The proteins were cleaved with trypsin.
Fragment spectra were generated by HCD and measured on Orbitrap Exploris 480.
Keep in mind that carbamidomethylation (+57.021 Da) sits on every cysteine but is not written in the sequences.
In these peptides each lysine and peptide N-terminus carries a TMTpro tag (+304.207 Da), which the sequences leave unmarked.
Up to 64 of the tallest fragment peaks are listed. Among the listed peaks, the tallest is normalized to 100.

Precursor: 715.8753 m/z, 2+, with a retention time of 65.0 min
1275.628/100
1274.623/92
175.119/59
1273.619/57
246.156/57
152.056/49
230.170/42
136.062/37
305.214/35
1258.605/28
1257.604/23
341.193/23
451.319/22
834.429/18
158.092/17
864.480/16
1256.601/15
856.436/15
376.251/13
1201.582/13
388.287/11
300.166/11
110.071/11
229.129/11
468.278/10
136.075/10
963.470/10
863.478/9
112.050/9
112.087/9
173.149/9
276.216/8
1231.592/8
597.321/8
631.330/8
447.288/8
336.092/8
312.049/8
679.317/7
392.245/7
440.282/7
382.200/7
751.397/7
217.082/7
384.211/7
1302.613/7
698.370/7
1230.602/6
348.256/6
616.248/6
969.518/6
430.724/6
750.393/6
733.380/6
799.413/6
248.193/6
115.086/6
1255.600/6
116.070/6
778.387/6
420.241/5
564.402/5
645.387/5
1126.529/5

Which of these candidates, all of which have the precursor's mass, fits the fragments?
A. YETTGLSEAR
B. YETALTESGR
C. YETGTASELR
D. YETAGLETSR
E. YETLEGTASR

A fits best. The b and y ion matches total 11 for A, 7 for B, 8 for C, 7 for D and 7 for E.

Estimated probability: 0.99
What each peak is:
112.09 Imm-R-NH3
136.08 Imm-Y
158.09 y1-NH3+
175.12 y1+
229.13 y2-NH3+
246.16 y2+
305.21 tag ion
440.28 a1+
468.28 b1+
597.32 b2+
698.37 b3+
733.38 y7+
799.41 b4+
834.43 y8+
856.44 b5+
963.47 y9+
969.52 b6+